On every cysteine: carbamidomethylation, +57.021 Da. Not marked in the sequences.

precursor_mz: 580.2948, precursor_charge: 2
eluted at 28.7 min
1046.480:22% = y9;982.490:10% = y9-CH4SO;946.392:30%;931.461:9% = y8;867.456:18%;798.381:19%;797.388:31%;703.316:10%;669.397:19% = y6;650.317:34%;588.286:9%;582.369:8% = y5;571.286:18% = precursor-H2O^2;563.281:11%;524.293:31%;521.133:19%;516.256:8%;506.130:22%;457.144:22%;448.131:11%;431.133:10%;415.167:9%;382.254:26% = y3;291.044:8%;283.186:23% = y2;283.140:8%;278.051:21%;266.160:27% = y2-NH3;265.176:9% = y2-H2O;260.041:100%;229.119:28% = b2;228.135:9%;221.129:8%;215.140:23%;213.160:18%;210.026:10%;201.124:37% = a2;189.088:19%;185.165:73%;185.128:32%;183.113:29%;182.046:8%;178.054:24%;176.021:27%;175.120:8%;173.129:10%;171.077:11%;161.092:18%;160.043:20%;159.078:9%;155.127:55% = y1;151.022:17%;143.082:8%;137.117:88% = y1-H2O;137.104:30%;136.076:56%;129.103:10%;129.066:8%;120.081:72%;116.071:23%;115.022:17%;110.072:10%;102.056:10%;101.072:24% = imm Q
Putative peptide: LDDM[+15.9949]SSIVQK[+8.0142] - 99%
Modified residues: oxidation on M4 and a heavy SILAC label on K10
Monoisotopic mass: 1158.5682 Da
Mass error: +5.9 ppm
Matched intensity: 28%
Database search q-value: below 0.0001
From protein: Nuclear RNA export factor 1 (NXF1, Q9UBU9)
Position in protein: 280-289
Precursor neutral mass: 1158.575 Da
Stretches of unproven order: D3-M4, S6-I7

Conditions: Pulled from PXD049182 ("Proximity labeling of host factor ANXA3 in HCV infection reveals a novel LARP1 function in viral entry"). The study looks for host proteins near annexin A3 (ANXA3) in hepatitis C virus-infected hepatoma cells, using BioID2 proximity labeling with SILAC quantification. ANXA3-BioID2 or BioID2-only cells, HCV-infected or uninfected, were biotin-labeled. Proteins were proteolysed with trypsin. Tandem mass spectra were obtained on Q Exactive by means of HCD fragmentation.